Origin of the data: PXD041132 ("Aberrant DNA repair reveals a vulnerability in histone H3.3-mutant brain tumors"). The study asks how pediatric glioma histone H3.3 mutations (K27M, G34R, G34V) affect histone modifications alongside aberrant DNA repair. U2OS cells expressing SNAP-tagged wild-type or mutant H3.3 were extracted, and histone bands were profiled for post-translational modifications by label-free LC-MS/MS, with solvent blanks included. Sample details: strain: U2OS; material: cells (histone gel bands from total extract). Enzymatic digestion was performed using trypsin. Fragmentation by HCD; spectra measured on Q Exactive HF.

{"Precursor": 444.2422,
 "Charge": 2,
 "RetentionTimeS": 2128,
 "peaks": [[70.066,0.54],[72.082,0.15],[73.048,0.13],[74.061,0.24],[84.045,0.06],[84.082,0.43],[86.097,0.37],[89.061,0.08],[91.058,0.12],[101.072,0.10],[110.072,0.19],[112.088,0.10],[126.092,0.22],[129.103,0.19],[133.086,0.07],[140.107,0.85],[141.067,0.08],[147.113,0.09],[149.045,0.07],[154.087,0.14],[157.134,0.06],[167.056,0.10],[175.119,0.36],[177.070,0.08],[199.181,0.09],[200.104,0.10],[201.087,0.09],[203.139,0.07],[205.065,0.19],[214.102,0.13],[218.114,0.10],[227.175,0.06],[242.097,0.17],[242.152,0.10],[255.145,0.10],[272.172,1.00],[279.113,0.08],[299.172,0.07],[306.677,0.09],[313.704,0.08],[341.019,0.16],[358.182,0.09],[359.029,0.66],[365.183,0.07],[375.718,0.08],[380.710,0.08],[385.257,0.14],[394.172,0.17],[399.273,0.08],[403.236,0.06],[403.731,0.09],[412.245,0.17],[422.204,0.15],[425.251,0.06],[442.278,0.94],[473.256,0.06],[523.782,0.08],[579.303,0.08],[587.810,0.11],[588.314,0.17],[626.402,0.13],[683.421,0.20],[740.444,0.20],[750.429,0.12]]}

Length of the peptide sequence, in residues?
Residues: 8.

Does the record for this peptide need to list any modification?
Yes. Reportable: oxidation on M1 and propionylation on K4.

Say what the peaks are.
ion	m/z
y1 +R	175.119
y2 +P	272.172
y3 +I	385.257
y4 +G	442.278
y5 +K(+56.03)	626.402
y5²⁺	313.704
y6 +G	683.421
y7 +G	740.444
b2 +M(+15.99)G	205.065
y2-NH3	255.145
y4-NH3	425.251
b2-CH4SO	141.067
a2	177.070
precursor-CH4SO²⁺	412.245
int(GGK(+56.03))	299.172
Imm-P	70.066
Imm-L/I	86.097
Imm-R-NH3	112.088

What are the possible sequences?
M(+15.99)GGK(+56.03)GIPR (0.90)

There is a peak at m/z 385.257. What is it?
That's y3 at m/z 385.257, in other words the last 3 residues (IPR), charge 1+.

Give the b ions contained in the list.
b2.

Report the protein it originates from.
DnaJ homolog subfamily A member 3, mitochondrial (DNAJA3, Q96EY1), residues 388 to 395.

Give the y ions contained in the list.
y1, y2, y3, y4, y5, y6 and y7.